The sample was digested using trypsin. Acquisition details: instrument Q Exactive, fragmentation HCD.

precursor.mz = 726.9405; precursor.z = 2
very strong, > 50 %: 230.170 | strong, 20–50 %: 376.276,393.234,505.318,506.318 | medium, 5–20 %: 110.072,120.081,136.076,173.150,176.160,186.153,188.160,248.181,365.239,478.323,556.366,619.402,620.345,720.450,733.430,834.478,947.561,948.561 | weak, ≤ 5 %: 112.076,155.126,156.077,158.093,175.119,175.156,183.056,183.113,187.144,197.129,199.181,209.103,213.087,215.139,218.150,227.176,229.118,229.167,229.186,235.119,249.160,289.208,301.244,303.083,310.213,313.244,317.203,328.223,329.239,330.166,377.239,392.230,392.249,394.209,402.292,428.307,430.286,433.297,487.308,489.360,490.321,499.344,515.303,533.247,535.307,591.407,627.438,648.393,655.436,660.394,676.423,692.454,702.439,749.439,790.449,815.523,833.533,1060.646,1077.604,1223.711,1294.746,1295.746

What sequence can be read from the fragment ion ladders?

The neutral mass of the precursor (m/z 726.9405, 2+) is 1451.866 Da.

y ladder from the C-terminus, baseline water + proton = 19.018:
y1 376.276: +357.258 = K(+229.16)
y2 505.318: +129.042 = E
y3 620.345: +115.027 = D
y4 733.430: +113.085 = L/I
y5 834.478: +101.048 = T
y6 947.561: +113.083 = L/I
y7 1060.646: +113.085 = L/I
What is left from the last y ion to MH+: 392.23 = Y with the terminal +229.16

b fragments, read from the N-terminus, starting with one proton (1.007):
b1 393.234: +392.227 = Y with the terminal +229.16
b2 506.318: +113.084 = L/I
b3 619.402: +113.084 = L/I
b4 720.450: +101.048 = T
b5 833.533: +113.083 = L/I
b6 948.561: +115.028 = D
b7 1077.604: +129.043 = E
MH+ - H2O - last b ion: 357.26 = K(+229.16)

The peptide assignment is [TMT6plex]-YLLTLDEK[TMT6plex], for which the calculated mass is 1451.864 Da. The steps do not tell L from I, so the letters chosen there are not shown by the ladders.

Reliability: 99%
Identified fragments:
- imm. Y, 136.076
- internal LT-CO, 187.144
- internal LT-H2O, 197.129
- internal LL-CO, 199.181
- internal LT, 215.139
- internal LL, 227.176
- internal LD, 229.118
- tag ion, 230.170
- internal LLT-H2O, 310.213
- internal LLT, 328.223
- internal TLD, 330.166
- a1, 365.239
- y1, 376.276
- b1, 393.234
- a2, 478.323
- y2-H2O, 487.308
- y2, 505.318
- b2, 506.318
- a3, 591.407
- b3, 619.402
- y3, 620.345
- a4, 692.454
- b4-H2O, 702.439
- b4, 720.450
- y4, 733.430
- b5-H2O, 815.523
- b5, 833.533
- y5, 834.478
- y6, 947.561
- b6, 948.561
- y7, 1060.646
- b7, 1077.604